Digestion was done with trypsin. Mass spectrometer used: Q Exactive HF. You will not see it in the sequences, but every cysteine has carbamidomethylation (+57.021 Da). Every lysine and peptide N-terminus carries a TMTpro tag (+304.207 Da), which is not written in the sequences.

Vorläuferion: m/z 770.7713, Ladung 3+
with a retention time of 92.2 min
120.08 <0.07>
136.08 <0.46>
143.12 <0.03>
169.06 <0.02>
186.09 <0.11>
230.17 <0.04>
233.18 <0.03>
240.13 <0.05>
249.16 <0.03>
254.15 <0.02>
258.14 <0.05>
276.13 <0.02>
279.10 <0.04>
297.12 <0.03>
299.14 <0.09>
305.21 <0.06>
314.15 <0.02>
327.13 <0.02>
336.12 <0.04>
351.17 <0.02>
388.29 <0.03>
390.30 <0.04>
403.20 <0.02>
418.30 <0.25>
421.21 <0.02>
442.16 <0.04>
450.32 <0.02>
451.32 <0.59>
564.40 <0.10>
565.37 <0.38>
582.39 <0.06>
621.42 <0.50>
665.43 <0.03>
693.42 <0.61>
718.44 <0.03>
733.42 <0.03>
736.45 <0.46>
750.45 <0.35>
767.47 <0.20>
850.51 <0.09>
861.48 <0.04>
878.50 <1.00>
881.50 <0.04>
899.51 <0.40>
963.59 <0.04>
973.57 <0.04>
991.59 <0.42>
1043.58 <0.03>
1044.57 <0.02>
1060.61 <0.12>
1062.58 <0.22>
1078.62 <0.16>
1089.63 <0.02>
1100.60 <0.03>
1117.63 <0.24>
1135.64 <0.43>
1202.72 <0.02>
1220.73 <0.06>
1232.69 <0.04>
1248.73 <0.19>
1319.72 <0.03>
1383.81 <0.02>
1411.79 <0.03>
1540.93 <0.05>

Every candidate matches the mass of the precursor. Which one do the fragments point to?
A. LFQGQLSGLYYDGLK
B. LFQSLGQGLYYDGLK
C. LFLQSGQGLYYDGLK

Option A.

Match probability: 0.99
Fragment matches:
Imm-F 120.08
Imm-Y 136.08
QG internal 186.09
LSG-H2O internal 240.13
LSG internal 258.14
FQ internal 276.13
YD internal 279.10
YY-CO internal 299.14
tag ion 305.21
QGQ internal 314.15
YY internal 327.13
YDG internal 336.12
a1 390.30
b1 418.30
SGLY internal 421.21
YYD internal 442.16
y1 451.32
y2 564.40
b2 565.37
y3 621.42
a3 665.43
b3 693.42
y4-H2O 718.44
b4-NH3 733.42
y4 736.45
b4 750.45
a5 850.51
b5-NH3 861.48
b5 878.50
y5-H2O 881.50
y5 899.51
a6 963.59
b6-H2O 973.57
b6 991.59
y6-H2O 1044.57
b7-H2O 1060.61
y6 1062.58
b7 1078.62
b8-H2O 1117.63
b8 1135.64
a9 1220.73
y8 1232.69
b9 1248.73
y9 1319.72
b10 1411.79